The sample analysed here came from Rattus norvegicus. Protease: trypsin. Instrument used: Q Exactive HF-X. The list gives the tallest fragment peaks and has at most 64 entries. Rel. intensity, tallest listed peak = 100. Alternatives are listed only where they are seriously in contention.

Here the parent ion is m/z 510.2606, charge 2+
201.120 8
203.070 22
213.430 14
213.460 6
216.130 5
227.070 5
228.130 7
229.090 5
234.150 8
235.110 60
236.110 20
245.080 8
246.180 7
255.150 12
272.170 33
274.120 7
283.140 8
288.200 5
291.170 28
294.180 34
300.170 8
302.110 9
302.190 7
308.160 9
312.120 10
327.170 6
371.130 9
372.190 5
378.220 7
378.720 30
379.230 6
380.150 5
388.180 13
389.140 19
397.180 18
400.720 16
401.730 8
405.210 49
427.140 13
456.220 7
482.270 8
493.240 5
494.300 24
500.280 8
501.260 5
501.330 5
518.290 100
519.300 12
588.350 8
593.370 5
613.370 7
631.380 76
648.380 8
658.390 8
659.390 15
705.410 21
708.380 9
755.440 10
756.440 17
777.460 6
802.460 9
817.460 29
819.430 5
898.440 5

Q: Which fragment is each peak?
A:
291.170 y3+ +GSK
405.210 y4+ +N
518.290 y5+ +L
631.380 y6+ +I
817.460 y7+ +W
203.070 b2+ +SD
389.140 b3+ +W
216.130 y2-H2O+
388.180 y4-NH3+
500.280 y5-H2O+
613.370 y6-H2O+
400.720 y7-NH3++
371.130 b3-H2O+
501.260 precursor-H2O++
372.190 internal LNGS

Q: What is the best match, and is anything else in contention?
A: SDWILNGSK (prob. 99%)

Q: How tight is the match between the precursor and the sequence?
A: Taking 510.2615 as the calculated m/z, the error equals -1.7 ppm.